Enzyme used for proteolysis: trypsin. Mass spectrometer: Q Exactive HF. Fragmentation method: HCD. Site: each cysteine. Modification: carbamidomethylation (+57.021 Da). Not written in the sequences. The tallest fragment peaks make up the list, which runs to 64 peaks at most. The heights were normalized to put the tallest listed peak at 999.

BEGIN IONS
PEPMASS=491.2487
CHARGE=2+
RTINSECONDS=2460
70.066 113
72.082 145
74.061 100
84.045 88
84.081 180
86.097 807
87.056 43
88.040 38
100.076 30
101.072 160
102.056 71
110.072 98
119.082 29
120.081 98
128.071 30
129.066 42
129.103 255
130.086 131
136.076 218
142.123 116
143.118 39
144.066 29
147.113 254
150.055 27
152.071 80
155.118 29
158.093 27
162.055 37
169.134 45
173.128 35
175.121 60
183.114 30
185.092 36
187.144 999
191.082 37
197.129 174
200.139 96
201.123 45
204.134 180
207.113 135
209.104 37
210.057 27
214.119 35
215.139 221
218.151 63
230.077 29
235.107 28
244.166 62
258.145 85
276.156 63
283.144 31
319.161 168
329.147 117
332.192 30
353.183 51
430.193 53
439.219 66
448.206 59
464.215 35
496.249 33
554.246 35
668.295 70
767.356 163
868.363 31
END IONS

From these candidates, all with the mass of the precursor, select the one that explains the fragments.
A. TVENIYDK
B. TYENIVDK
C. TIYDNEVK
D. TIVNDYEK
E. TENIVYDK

D.

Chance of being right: 99%
Marked peaks:
m/z 72.08: imm. V
m/z 74.06: a1
m/z 84.05: imm. E-H2O
m/z 84.08: imm. K-NH3
m/z 86.10: imm. L/I
m/z 87.06: imm. N
m/z 88.04: imm. D
m/z 102.06: imm. E
m/z 129.10: y1-H2O
m/z 130.09: y1-NH3
m/z 136.08: imm. Y
m/z 147.11: y1
m/z 187.14: a2
m/z 197.13: b2-H2O
m/z 214.12: internal-VN
m/z 215.14: b2
m/z 230.08: internal-ND
m/z 258.15: y2-H2O
m/z 276.16: y2
m/z 329.15: internal-VND
m/z 439.22: y3
m/z 554.25: y4
m/z 668.30: y5
m/z 767.36: y6